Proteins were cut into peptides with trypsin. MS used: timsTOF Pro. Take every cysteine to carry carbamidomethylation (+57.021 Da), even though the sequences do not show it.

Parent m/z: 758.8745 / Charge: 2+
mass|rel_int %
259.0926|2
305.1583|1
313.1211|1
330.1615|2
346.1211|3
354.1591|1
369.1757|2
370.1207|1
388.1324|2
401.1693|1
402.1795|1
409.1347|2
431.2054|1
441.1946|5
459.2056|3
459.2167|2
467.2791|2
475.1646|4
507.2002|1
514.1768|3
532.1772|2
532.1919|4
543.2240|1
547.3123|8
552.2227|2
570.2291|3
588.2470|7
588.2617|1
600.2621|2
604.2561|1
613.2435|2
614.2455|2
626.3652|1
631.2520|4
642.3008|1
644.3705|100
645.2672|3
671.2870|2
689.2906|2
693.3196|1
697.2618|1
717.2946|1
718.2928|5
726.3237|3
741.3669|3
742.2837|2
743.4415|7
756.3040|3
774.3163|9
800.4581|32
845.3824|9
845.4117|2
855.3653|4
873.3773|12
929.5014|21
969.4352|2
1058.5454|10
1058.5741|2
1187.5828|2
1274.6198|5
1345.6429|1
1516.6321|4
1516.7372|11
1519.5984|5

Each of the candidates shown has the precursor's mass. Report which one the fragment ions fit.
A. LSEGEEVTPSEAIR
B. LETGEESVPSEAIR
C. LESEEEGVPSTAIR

Candidate C, LESEEEGVPSTAIR. The matched b and y ions number 4 for A, 2 for B and 14 for C.

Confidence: 99%
What each peak is: 644.37 is y6+ | 800.46 is y8+ | 929.50 is y9+ | 873.38 is b8+ | 1516.74 is precursor+ | 1058.55 is y10+ | 845.38 is a8+ | 774.32 is b7+ | 547.31 is y5+ | 743.44 is y7+ | 588.25 is b5+ | 1274.62 is y12+ | 441.19 is b4-H2O+ | 855.37 is b8-H2O+ | 475.16 is internal ESEE | 459.21 is b4+ | 346.12 is internal ESE | 756.30 is b7-H2O+ | 1187.58 is y11+ | 330.16 is b3+ | 388.13 is internal EEE | 689.29 is a6+ | 259.09 is internal EE | 370.12 is internal EEE-H2O | 693.32 is y13-H2O++ | 626.37 is y6-H2O+ | 717.29 is b6+